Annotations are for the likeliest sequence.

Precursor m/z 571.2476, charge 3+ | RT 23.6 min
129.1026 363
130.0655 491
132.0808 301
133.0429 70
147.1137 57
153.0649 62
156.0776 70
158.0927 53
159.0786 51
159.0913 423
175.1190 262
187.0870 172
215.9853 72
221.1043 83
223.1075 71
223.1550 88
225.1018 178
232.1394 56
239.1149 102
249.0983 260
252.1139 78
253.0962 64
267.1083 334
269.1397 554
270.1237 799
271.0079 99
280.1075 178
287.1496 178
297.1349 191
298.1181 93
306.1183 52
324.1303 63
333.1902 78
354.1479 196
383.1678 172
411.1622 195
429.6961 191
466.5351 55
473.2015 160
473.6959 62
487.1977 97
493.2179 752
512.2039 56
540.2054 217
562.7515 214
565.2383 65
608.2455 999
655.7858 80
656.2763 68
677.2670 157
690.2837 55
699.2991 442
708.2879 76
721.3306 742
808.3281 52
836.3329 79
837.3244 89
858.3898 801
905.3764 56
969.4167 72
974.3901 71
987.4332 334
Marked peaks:
ion	m/z
imm(C(cam))	133.04
y1-NH3	158.09
imm(W)	159.09
y1	175.12
y2	232.14
int. EH-CO	239.11
int. EH-H2O	249.10
int. EH	267.11
a2	287.15
b2-H2O	297.13
b2-NH3	298.12
int. GEH-H2O	306.12
int. GEH	324.13
y3	333.19
b6-H2O(2+)	354.15
int. SGEH	411.16
y7(2+)	429.70
y12(3+)	466.54
b8-H2O(2+)	487.20
y4	493.22
y9(2+)	562.75
p-H2O(3+)	565.24
y5	608.25
y11(2+)	655.79
b11(2+)	690.28
y12(2+)	699.30
y6	721.33
b7-H2O	836.33
b7-NH3	837.32
y7	858.39
y8-H2O	969.42
b8-NH3	974.39
y8	987.43
Putative IDs:
1. QWSGEHEHIDC(+57.02)TGR | very strong, 99%
PTMs: carbamidomethylation on C11
Molecular formula: C70H102N24O25S
Calculated monoisotopic mass: 1710.7169 Da
Matched intensity: 61%
Bonds covered: 11 of 13
Organism: Dreissena polymorpha
Residues the ladder does not order: Q1-W2, G4-E5

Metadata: Material from Dreissena polymorpha was analysed. The digest was prepared with trypsin. Mass spectrometer used: Q Exactive HF.